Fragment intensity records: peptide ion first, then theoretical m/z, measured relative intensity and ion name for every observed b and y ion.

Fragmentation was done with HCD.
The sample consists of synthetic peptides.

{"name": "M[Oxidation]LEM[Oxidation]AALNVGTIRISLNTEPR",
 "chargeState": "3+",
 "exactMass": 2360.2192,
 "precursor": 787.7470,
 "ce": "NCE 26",
 "Mz": [175.1190, 261.1267, 272.1717, 390.1693, 537.2047, 543.3067, 599.8488, 608.2418, 616.3049, 650.3726, 678.8834, 679.2789, 728.4175, 773.4100, 785.4390, 792.3630, 841.9810, 877.4996, 913.0181, 986.5358, 1005.4744, 1045.5347, 1051.0571, 1062.4958, 1107.5991, 1163.5435],
 "intensity": [26, 545, 270, 369, 127, 28, 43, 107, 23, 65, 321, 76, 154, 20, 541, 24, 684, 912, 900, 846, 34, 24, 999, 21, 107, 19],
 "label": ["y1", "b2", "y2", "b3", "b4", "y9(2+)", "y10(2+)", "b5", "y5", "y11(2+)", "y12(2+)", "b6", "y13(2+)", "b14(2+)", "y14(2+)", "b7", "y15(2+)", "y16(2+)", "y17(2+)", "y18(2+)", "b9", "b19(2+)", "y19(2+)", "b10", "y20(2+)", "b11"]}

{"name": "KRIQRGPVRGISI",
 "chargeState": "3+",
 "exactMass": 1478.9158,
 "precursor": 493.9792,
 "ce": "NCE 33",
 "Mz": [132.1019, 219.1339, 285.2033, 341.7272, 370.2379, 468.2985, 477.7958, 526.3460, 541.8251, 545.3406, 546.3491, 598.3671, 644.4090, 741.4617, 798.4832],
 "intensity": [680, 737, 119, 999, 275, 93, 88, 82, 259, 93, 72, 927, 120, 193, 690],
 "label": ["y1", "y2", "b2", "b5(2+)", "b6(2+)", "b8(2+)", "y9(2+)", "b4", "y10(2+)", "y5", "b9(2+)", "y11(2+)", "y6", "y7", "y8"]}

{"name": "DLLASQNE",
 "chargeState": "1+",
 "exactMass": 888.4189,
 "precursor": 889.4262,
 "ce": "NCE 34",
 "Mz": [148.0604, 229.1183, 262.1034, 342.2024, 390.1619, 413.2395, 477.1940, 500.2715, 548.2311, 628.3301, 661.3151, 742.3730],
 "intensity": [79, 996, 553, 999, 116, 337, 98, 83, 28, 17, 16, 11],
 "label": ["y1", "b2", "y2", "b3", "y3", "b4", "y4", "b5", "y5", "b6", "y6", "b7"]}

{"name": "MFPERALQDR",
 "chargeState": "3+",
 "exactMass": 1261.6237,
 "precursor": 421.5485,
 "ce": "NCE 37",
 "Mz": [175.1190, 279.1162, 290.1459, 379.7170, 418.2045, 444.2383, 492.7647, 531.2885, 566.2989, 602.3256],
 "intensity": [784, 25, 57, 209, 105, 218, 999, 103, 174, 263],
 "label": ["y1", "b2", "y2", "y6(2+)", "y3", "y7(2+)", "y8(2+)", "y4", "y9(2+)", "y5"]}

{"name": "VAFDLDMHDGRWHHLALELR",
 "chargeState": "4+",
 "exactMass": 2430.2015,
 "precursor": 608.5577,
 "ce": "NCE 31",
 "Mz": [171.1128, 175.1190, 288.2030, 318.1812, 426.2585, 530.3297, 590.9705, 601.3668, 629.3128, 667.0075, 694.3889, 705.3498, 714.4509, 751.9024, 754.3726, 778.0516, 820.4318, 885.9521, 943.4656, 1057.5211],
 "intensity": [391, 136, 245, 35, 131, 40, 141, 152, 106, 237, 211, 440, 79, 141, 999, 541, 139, 55, 92, 67],
 "label": ["b2", "y1", "y2", "b3", "y7(2+)", "y4", "y14(3+)", "y5", "y15(3+)", "y16(3+)", "y11(2+)", "y17(3+)", "y6", "y12(2+)", "y18(3+)", "y19(3+)", "y13(2+)", "y14(2+)", "y15(2+)", "y17(2+)"]}

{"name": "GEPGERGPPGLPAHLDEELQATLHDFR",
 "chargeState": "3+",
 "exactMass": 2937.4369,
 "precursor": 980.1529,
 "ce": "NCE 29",
 "Mz": [175.1190, 322.1874, 437.2143, 574.2732, 626.2892, 676.8389, 679.8386, 683.3107, 687.3573, 733.3810, 788.4050, 790.8944, 793.8941, 855.4157, 859.4421, 862.4235, 877.4163, 919.9370, 934.4377, 946.4685, 976.4791, 987.5007, 1040.5083, 1047.5217, 1076.0269, 1100.5847, 1126.5508, 1128.5740, 1157.0847, 1183.0928, 1215.6117, 1229.6273, 1251.6222, 1309.1357, 1352.6705, 1358.6699, 1473.6969],
 "intensity": [161, 999, 160, 307, 96, 557, 70, 67, 190, 470, 337, 508, 95, 274, 394, 393, 55, 693, 80, 666, 497, 472, 437, 659, 270, 332, 134, 69, 68, 68, 363, 176, 80, 694, 89, 221, 532],
 "label": ["y1", "y2", "y3", "y4", "b6", "b14(2+)", "y11(2+)", "b7", "y5", "b15(2+)", "y6", "b16(2+)", "y13(2+)", "b17(2+)", "y7", "y14(2+)", "b9", "b18(2+)", "b10", "y16(2+)", "b19(2+)", "y8", "b20(2+)", "b11", "b21(2+)", "y9", "b22(2+)", "y20(2+)", "y21(2+)", "b23(2+)", "b13", "y10", "b24(2+)", "b25(2+)", "b14", "y11", "y12"]}

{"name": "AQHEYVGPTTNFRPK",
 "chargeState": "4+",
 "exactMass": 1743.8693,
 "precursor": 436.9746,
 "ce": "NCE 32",
 "Mz": [147.1128, 183.1165, 200.1030, 233.6059, 244.1656, 274.1712, 315.1375, 320.8469, 331.1927, 337.1619, 339.8541, 381.7165, 400.2667, 432.2403, 466.2045, 480.7667, 509.2774, 547.3351, 558.8116, 629.2678, 661.3780, 728.3362, 762.4257, 773.3940, 785.3577, 863.4734, 960.5261, 1017.5476],
 "intensity": [123, 19, 41, 11, 300, 14, 58, 476, 65, 395, 30, 216, 218, 420, 868, 644, 655, 512, 41, 922, 814, 92, 999, 26, 85, 774, 21, 32],
 "label": ["y1", "y4(3+)", "b2", "b4(2+)", "y2", "y4(2+)", "b5(2+)", "y8(3+)", "y5(2+)", "b3", "y9(3+)", "y6(2+)", "y3", "y7(2+)", "b4", "y8(2+)", "y9(2+)", "y4", "y10(2+)", "b5", "y5", "b6", "y6", "y13(2+)", "b7", "y7", "y8", "y9"]}

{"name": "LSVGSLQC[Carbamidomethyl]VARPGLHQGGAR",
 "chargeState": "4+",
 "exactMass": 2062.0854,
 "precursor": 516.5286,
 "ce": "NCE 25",
 "Mz": [175.1190, 201.1234, 244.6324, 300.1918, 303.1775, 313.1619, 357.2133, 360.1990, 444.2453, 446.7410, 460.2422, 488.2576, 502.9284, 524.7916, 540.6231, 557.3293, 560.3101, 569.6338, 588.6409, 609.8444, 621.6637, 650.6744, 689.8597, 753.8890, 810.4310, 853.9470, 882.4578, 892.4748],
 "intensity": [9, 235, 3, 6, 3, 18, 22, 21, 15, 20, 23, 42, 89, 31, 99, 5, 71, 202, 999, 48, 659, 352, 152, 113, 13, 19, 109, 16],
 "label": ["y1", "b2", "y5(2+)", "b3", "y3", "y6(2+)", "b4", "y4", "b5", "y9(2+)", "y13(3+)", "y5", "y14(3+)", "y10(2+)", "y15(3+)", "b6", "y11(2+)", "y16(3+)", "y17(3+)", "y12(2+)", "y18(3+)", "y19(3+)", "y13(2+)", "y14(2+)", "y15(2+)", "y16(2+)", "y17(2+)", "y9"]}

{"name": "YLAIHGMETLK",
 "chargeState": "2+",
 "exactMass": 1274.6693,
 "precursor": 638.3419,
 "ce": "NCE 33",
 "Mz": [147.1128, 260.1969, 277.1547, 311.1674, 348.1918, 361.2445, 408.2076, 458.2233, 461.2758, 464.7497, 490.2871, 500.2682, 508.7471, 556.8102, 598.3348, 621.3276, 655.3562, 678.3491, 786.3967, 815.4080, 915.4393, 928.4921, 999.5292, 1016.4870, 1112.6133, 1129.5710],
 "intensity": [450, 166, 989, 79, 822, 122, 646, 14, 43, 191, 57, 440, 14, 246, 121, 97, 34, 697, 31, 999, 76, 334, 584, 77, 57, 39],
 "label": ["y1", "y2", "b2", "y5(2+)", "b3", "y3", "y7(2+)", "b8(2+)", "b4", "y8(2+)", "y4", "y9(2+)", "b9(2+)", "y10(2+)", "b5", "y5", "b6", "y6", "b7", "y7", "b8", "y8", "y9", "b9", "y10", "b10"]}

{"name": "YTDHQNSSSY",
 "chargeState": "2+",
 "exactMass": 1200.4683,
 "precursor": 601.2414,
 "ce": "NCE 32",
 "Mz": [182.0812, 265.1183, 269.1132, 380.1565, 423.6725, 517.2042, 645.2627, 759.3057, 846.3376, 933.3697, 1020.4017, 1038.4124],
 "intensity": [999, 34, 852, 33, 60, 192, 310, 210, 234, 137, 69, 52],
 "label": ["y1", "b2", "y2", "b6(2+)", "b7(2+)", "b4", "b5", "b6", "b7", "b8", "b9", "y9"]}

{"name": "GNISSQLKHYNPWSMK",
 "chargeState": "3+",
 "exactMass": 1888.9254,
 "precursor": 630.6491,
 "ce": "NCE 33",
 "Mz": [147.1128, 172.0717, 278.1533, 365.1853, 372.1878, 531.7449, 551.2646, 595.7924, 621.8149, 648.3174, 652.3344, 716.3637, 759.8798, 762.3604, 763.3810, 803.3958, 859.9378, 925.4236, 1062.4825, 1190.5775, 1242.6226, 1303.6616],
 "intensity": [235, 747, 101, 178, 69, 102, 26, 71, 91, 342, 69, 55, 313, 140, 62, 999, 267, 178, 274, 82, 18, 19],
 "label": ["y1", "b2", "y2", "y3", "b4", "y8(2+)", "y4", "y9(2+)", "b11(2+)", "y5", "y10(2+)", "y11(2+)", "y12(2+)", "y6", "b13(2+)", "y13(2+)", "y14(2+)", "y7", "y8", "y9", "b11", "y10"]}

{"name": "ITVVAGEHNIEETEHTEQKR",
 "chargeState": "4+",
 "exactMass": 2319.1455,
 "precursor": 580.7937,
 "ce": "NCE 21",
 "Mz": [175.1190, 215.1390, 216.1399, 314.2074, 399.7145, 404.2216, 413.2758, 431.2725, 484.3130, 514.7596, 550.9326, 579.2809, 612.9539, 636.6329, 643.8022, 669.6557, 697.3515, 702.6785, 736.3611, 757.3657, 918.9272, 954.4457],
 "intensity": [5, 230, 28, 14, 8, 4, 17, 3, 12, 5, 5, 8, 114, 219, 14, 352, 19, 999, 434, 10, 7, 19],
 "label": ["y1", "b2", "y3(2+)", "b3", "y6(2+)", "b8(2+)", "b4", "y3", "b5", "y8(2+)", "y13(3+)", "y9(2+)", "y15(3+)", "y16(3+)", "y10(2+)", "y17(3+)", "b13(2+)", "y18(3+)", "y19(3+)", "y12(2+)", "y15(2+)", "y16(2+)"]}

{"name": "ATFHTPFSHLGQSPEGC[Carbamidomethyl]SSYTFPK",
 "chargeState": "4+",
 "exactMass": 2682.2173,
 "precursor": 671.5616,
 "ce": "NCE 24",
 "Mz": [147.1128, 173.0921, 244.1656, 328.1761, 371.6921, 391.2340, 415.2082, 457.2194, 471.2299, 492.2816, 495.2235, 503.5809, 513.7432, 523.7342, 546.5951, 558.2671, 565.6022, 570.2853, 598.7960, 636.7819, 655.3450, 662.8253, 706.3413, 742.3770, 754.8677, 765.0042, 802.3882, 819.3890, 829.4091, 847.8997, 927.9150, 971.4310, 989.4397, 1014.9471, 1014.9597, 1026.4792, 1046.4612, 1147.0026, 1175.5038, 1324.6433, 1411.6753],
 "intensity": [51, 24, 276, 37, 24, 90, 69, 31, 44, 164, 105, 31, 39, 83, 95, 92, 92, 37, 16, 90, 213, 225, 999, 340, 19, 16, 18, 502, 605, 340, 104, 38, 101, 29, 29, 15, 230, 16, 47, 13, 14],
 "label": ["y1", "b2", "y2", "y5(2+)", "y6(2+)", "y3", "y7(2+)", "b4", "b13(3+)", "y4", "y8(2+)", "b14(3+)", "b9(2+)", "y9(2+)", "b15(3+)", "b5", "b16(3+)", "b10(2+)", "b11(2+)", "y11(2+)", "y5", "b12(2+)", "b13(2+)", "y6", "b14(2+)", "b21(3+)", "b7", "b15(2+)", "y7", "b16(2+)", "b17(2+)", "b18(2+)", "y8", "b19(2+)", "y18(2+)", "b9", "y9", "b21(2+)", "y10", "b12", "b13"]}

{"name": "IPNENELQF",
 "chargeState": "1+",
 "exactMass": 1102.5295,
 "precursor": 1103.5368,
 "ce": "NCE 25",
 "Mz": [211.1441, 294.1448, 325.1870, 407.2289, 454.2296, 536.2715, 568.2725, 650.3144, 697.3151, 779.3570, 810.3992, 893.4000, 938.4578, 990.4527],
 "intensity": [46, 55, 48, 30, 170, 10, 216, 38, 999, 31, 810, 85, 856, 404],
 "label": ["b2", "y2", "b3", "y3", "b4", "y4", "b5", "y5", "b6", "y6", "b7", "y7", "b8", "y8"]}